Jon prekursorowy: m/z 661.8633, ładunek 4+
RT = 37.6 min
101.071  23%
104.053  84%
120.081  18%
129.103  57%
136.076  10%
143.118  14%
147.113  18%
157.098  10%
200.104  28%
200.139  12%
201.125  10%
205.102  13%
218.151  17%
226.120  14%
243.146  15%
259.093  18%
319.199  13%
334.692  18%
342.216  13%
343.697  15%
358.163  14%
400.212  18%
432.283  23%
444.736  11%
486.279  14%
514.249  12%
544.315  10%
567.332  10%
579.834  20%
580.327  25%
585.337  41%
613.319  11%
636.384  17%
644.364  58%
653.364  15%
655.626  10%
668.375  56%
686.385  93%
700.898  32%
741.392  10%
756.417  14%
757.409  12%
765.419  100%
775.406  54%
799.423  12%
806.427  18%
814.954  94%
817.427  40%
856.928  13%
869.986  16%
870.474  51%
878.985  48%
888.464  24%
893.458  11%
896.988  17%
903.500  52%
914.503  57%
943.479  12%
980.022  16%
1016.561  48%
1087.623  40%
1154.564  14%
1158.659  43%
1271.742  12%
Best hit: NKVGSVTMAQVEEIAALKMPDLTAK
Confidence in the match: secure, 99%
Molecular formula: C114H198N30O37S2
Monoisotopic mass: 2643.3976 Da
Error: +10.0 ppm
Intensity explained: 82%
Cleavages seen: 19 of 24
Protein match: Large ribosomal subunit protein uL11 (rplK, P62433)
Residues: 95-119
Organism: Nitratidesulfovibrio vulgaris
Stretches of unproven order: N1-K2, G4-V6, A16-L17, P20-D21
Annotation: Q immonium (101.071), M immonium (104.053), y1-H2O (129.103), y1 (147.113), internal VG (157.098), internal AQ (200.104), y2-H2O (200.139), y2-NH3 (201.125), y2 (218.151), b2-NH3 (226.120), b2 (243.146), internal EE (259.093), y3 (319.199), b7-H2O 2+ (334.692), b3 (342.216), b7 2+ (343.697), internal VEE (358.163), b8-H2O 2+ (400.212), y4 (432.283), b9 2+ (444.736), y10 2+ (544.315), b6-H2O (567.332), y11 2+ (579.834), b6 (585.337), y6 (644.364), b7-H2O (668.375), b7 (686.385), y13 2+ (700.898), y14-H2O 2+ (756.417), y14 2+ (765.419), y7 (775.406), b8-H2O (799.423), y15 2+ (814.954), b8 (817.427), y16-H2O 2+ (869.986), y16-NH3 2+ (870.474), y16 2+ (878.985), b9 (888.464), y8 (903.500), y17 2+ (914.503), y18 2+ (980.022), y10 (1087.623), y11 (1158.659), y12 (1271.742)

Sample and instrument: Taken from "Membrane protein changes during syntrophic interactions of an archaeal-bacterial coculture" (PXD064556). Species listed for the study: Nitratidesulfovibrio vulgaris str. Hildenborough and Methanococcus maripaludis S2. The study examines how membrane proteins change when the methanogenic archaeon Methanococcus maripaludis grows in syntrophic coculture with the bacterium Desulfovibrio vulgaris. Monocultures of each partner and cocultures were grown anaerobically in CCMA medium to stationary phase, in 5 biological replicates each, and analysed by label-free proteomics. The sample: material: whole cells; medium: CCMA medium, anaerobic, 37 °C; time: stationary phase. The peptides come from proteins digested with trypsin. For these measurements the instrument was Orbitrap Exploris 480 and fragmentation was done by HCD.